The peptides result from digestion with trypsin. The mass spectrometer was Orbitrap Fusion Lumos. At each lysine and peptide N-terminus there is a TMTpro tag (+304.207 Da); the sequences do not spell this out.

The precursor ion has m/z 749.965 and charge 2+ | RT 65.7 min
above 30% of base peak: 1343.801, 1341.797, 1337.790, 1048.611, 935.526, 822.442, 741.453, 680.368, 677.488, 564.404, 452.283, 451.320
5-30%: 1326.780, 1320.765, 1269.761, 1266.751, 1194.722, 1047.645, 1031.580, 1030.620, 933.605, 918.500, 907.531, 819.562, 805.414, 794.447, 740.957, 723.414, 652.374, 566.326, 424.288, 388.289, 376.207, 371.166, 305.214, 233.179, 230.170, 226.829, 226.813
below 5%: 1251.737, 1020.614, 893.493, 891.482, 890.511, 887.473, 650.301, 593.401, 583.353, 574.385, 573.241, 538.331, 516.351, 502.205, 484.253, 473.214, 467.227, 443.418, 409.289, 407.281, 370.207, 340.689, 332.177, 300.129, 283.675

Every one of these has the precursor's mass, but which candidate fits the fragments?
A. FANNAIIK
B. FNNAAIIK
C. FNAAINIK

B, sequence FNNAAIIK.

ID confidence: high
Fragment matches: {"b5": 822.442, "b6": 935.526, "y1": 451.320, "y2": 564.404, "b7": 1048.611, "b3": 680.368, "b1": 452.283, "precursor-NH3^2": 741.453, "y3": 677.488, "y5": 819.562, "y7": 1047.645, "b2": 566.326, "a1": 424.288, "whole tag": 305.214, "y6": 933.605, "a6": 907.531, "b6-NH3": 918.500, "a3": 652.374, "precursor-H2O^2": 740.957, "b5-NH3": 805.414, "a5": 794.447, "b7-NH3": 1031.580, "int(NNAA)": 371.166, "a2": 538.331, "a7": 1020.614, "int(NNA)": 300.129, "int(NAAI)": 370.207}